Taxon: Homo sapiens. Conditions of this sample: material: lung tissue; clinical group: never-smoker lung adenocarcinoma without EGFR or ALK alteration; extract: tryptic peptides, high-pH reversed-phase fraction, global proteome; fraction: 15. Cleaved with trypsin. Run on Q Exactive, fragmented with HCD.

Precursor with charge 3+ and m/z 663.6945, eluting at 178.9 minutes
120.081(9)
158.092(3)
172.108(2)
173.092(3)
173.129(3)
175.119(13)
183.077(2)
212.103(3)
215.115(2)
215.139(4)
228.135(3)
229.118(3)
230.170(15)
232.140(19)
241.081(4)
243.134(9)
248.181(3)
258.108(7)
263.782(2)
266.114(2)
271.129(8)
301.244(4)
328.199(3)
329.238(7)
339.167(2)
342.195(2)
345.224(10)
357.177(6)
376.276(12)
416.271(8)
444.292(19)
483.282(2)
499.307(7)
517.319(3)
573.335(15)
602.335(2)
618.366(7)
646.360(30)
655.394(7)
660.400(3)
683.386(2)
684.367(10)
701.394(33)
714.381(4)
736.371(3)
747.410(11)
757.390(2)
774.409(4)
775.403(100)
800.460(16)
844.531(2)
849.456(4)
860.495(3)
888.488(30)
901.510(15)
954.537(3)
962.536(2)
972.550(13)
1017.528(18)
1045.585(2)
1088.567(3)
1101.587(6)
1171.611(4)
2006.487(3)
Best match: (+229.16)-VSTEELEATVQEVLGR
Confidence in the match: 0.99
Other candidates: none
Mods: a TMT 6/10/11-plex tag on the N-terminus; Molecular formula: C82[13C]4H146N21[15N]O31; Monoisotopic mass: 1988.0629 Da; Mass error: -0.6 ppm; Matched intensity: 84%; Bonds covered: 15 of 15; Protein match: Small integral membrane protein 22 (SMIM22, K7EJ46); Protein's organism: Homo sapiens
Ion assignments:
120.081(9) [n/a]
158.092(3) [y1-NH3]
172.108(2) [n/a]
173.092(3) [internal AT]
173.129(3) [n/a]
175.119(13) [y1]
183.077(2) [n/a]
212.103(3) [n/a]
215.115(2) [y2-NH3]
215.139(4) [internal EL-CO]
228.135(3) [internal VQ]
229.118(3) [internal EV]
230.170(15) [tag ion]
232.140(19) [y2]
241.081(4) [n/a]
243.134(9) [internal EL]
248.181(3) [n/a]
258.108(7) [internal QE]
263.782(2) [n/a]
266.114(2) [n/a]
271.129(8) [n/a]
301.244(4) [a1]
328.199(3) [y3-NH3]
329.238(7) [b1]
339.167(2) [internal VQE-H2O]
342.195(2) [y6-H2O++]
345.224(10) [y3]
357.177(6) [internal VQE]
376.276(12) [n/a]
416.271(8) [b2]
444.292(19) [y4]
483.282(2) [n/a]
499.307(7) [b3-H2O]
517.319(3) [b3]
573.335(15) [y5]
602.335(2) [n/a]
618.366(7) [a4]
646.360(30) [b4]
655.394(7) [n/a]
660.400(3) [n/a]
683.386(2) [y6-H2O]
684.367(10) [y6-NH3]
701.394(33) [y6]
714.381(4) [n/a]
736.371(3) [n/a]
747.410(11) [a5]
757.390(2) [b5-H2O]
774.409(4) [n/a]
775.403(100) [b5]
800.460(16) [y7]
844.531(2) [n/a]
849.456(4) [n/a]
860.495(3) [a6]
888.488(30) [b6]
901.510(15) [y8]
954.537(3) [y9-H2O]
962.536(2) [n/a]
972.550(13) [y9]
1017.528(18) [b7]
1045.585(2) [n/a]
1088.567(3) [b8]
1101.587(6) [y10]
1171.611(4) [b9-H2O]
2006.487(3) [n/a]